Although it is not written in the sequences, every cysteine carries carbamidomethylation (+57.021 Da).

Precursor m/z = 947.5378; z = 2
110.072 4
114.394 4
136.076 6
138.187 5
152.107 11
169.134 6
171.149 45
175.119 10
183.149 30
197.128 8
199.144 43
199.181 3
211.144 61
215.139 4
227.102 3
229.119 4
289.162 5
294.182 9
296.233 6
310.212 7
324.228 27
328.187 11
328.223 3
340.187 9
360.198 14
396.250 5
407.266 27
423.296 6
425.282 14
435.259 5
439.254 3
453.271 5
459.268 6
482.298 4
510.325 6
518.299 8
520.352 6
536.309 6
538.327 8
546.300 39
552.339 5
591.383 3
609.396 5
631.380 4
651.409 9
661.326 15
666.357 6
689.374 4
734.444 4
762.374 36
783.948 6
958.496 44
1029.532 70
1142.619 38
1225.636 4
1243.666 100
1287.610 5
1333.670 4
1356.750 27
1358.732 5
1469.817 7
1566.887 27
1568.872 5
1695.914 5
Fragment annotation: 175.12 = y1, 289.16 = y2, 360.20 = y3, 459.27 = y4, 546.30 = y5, 661.33 = y6, 762.37 = y7, 958.50 = y8, 1029.53 = y9, 1142.62 = y10, 1243.67 = y11, 1356.75 = y12, 1566.89 = y14, 783.95 = y14²⁺, 1695.91 = y15, 199.14 = b2, 328.19 = b3, 538.33 = b5, 651.41 = b6, 734.44 = b7-H2O, 171.15 = a2, 183.15 = int(PL-CO), 197.13 = int(IT-H2O), 211.14 = int(PL), 215.14 = int(IT), 227.10 = int(EP), 229.12 = int(VE), 310.21 = int(LIT-H2O), 324.23 = int(PLI), 328.22 = int(LIT), 340.19 = int(EPL), 439.25 = int(VEPL), 453.27 = int(EPLI), 482.30 = int(TLAK(cr)), 609.40 = int(PLITLA)
Best hit: VVEPLITLAK(cr)TDSVANR
Reliability: very high
Not ruled out: none
Modifications: crotonylation on K10 | Molecular formula: C84H144N22O27 | Error: +2.1 ppm | Protein match: Large ribosomal subunit protein bL17 (rplQ, P0AG46) | Residues: 47-63 | Species: Escherichia coli | Order taken from the database: P4-L5

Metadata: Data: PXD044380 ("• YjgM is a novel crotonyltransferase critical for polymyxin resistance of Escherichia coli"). The sample is from Escherichia coli. Experimental condition: material: whole-cell protein; genotype: wild type; extract: crotonyl-lysine peptide enrichment. The protein sample was treated with trypsin for digestion. Fragmentation was carried out by HCD, with Q Exactive as the instrument.